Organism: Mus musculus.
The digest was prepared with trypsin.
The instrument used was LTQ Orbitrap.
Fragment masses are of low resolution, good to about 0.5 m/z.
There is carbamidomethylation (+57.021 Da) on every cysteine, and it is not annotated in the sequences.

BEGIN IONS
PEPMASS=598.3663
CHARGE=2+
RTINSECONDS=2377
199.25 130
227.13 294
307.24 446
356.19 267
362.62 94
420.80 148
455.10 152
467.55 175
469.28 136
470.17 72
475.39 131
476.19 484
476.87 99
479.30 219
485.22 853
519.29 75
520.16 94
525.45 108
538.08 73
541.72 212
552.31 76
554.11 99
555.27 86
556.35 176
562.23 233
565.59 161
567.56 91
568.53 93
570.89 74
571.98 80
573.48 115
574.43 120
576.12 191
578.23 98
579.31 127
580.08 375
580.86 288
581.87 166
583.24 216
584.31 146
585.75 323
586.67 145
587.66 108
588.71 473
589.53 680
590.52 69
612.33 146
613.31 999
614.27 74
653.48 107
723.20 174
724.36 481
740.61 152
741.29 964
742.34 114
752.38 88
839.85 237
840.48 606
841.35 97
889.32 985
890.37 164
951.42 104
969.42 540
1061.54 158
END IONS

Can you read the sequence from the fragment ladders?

Converting the precursor at m/z 598.3663 (2+) to neutral mass gives 1194.718 Da.

The y ions, taken from the C-terminus, build up from water plus a proton (19.018):
y(n) 307.24: +288.22 = perhaps C(+57.02) + K/Q (order unknown)
y(n) 469.28: +162.04 = a gap (residues unknown)
y(n) 556.35: +87.07 = S
y(n) 613.31: +56.96 = G
y(n) 741.29: +127.98 = K/Q
y(n) 840.48: +99.19 = V
y(n) 969.42: +128.94 = E
Remaining mass between the last y ion and MH+: 226.31 = perhaps E + P, or L/I + L/I (order unknown)

b ladder as read from the N-terminus, with a proton (1.007) as the base:
b2 227.13: +226.12 = perhaps E + P, or L/I + L/I (order unknown)
b3 356.19: +129.06 = E
b4 455.10: +98.91 = V
b5 583.24: +128.14 = K/Q
b(n) 889.32: +306.08 = a gap (residues unknown)
The gap from the last b ion to the whole peptide (MH+, less water) is 288.39, which corresponds to perhaps C(+57.02) + K/Q (order unknown)

Together the steps give [gap 226.12]EV(K/Q)GS[gap 162.04][gap 288.22], with each open stretch written as its mass.

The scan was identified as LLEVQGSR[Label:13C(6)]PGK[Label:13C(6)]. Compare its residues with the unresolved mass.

The gap of 226.12 is LL, calculated 226.168.
The gap of 162.04 is R[Label:13C(6)], calculated 162.121.
The gap of 288.22 is PGK[Label:13C(6)], calculated 288.189.
The peptide's calculated mass is 1194.712 Da.

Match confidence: confident
Fragment matches: 307.24 [y3] | 469.28 [y4] | 556.35 [y5] | 613.31 [y6] | 741.29 [y7] | 840.48 [y8] | 420.80 [y8++] | 969.42 [y9] | 485.22 [y9++] | 227.13 [b2] | 356.19 [b3] | 455.10 [b4] | 583.24 [b5] | 889.32 [b8] | 538.08 [y5-H2O] | 199.25 [a2] | 589.53 [parent-H2O++] | 614.27 [y6 13C] | 742.34 [y7 13C] | 841.35 [y8 13C] | 890.37 [b8 13C]